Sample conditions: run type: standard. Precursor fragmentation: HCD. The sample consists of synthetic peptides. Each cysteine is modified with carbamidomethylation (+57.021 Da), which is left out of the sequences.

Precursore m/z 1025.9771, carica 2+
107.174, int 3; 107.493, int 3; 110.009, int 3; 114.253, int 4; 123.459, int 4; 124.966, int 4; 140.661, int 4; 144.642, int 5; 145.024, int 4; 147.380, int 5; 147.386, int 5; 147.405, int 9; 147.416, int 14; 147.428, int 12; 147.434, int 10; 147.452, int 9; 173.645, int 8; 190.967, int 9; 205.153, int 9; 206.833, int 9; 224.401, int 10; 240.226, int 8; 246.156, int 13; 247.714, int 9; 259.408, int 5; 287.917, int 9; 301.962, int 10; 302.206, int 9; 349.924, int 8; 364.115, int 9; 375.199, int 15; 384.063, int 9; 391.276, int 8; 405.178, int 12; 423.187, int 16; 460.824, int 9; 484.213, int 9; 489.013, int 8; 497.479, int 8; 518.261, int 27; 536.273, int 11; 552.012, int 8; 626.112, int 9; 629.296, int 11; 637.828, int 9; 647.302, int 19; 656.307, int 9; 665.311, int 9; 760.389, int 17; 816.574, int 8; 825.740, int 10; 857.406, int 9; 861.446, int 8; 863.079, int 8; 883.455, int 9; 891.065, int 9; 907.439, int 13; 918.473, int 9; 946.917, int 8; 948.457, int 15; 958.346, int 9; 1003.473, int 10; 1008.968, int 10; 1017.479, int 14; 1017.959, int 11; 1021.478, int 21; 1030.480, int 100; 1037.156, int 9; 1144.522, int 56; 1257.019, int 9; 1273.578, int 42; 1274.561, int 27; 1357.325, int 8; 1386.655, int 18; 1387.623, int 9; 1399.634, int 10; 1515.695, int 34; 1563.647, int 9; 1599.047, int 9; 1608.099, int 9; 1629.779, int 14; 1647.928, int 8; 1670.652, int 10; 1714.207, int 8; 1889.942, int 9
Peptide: GTYTIELENPNSEEVEAR - 0.90
Chemical formula: C86H135N23O35
Mass error: -4.6 ppm
Explained intensity: 44%
Backbone bonds with an ion: 8 of 17
Residues whose order the peaks leave open: G1-T4, P10-V15, A17-R18
Assignments:
m/z 246.156: y2
m/z 375.199: y3
m/z 1030.480: y9
m/z 1144.522: y10
m/z 1273.578: y11
m/z 1386.655: y12
m/z 1515.695: y13
m/z 423.187: b4
m/z 536.273: b5
m/z 665.311: b6
m/z 907.439: b8
m/z 1021.478: b9
m/z 405.178: b4-H2O
m/z 518.261: b5-H2O
m/z 647.302: b6-H2O
m/z 760.389: b7-H2O
m/z 1003.473: b9-H2O
m/z 1017.479: precursor-NH3++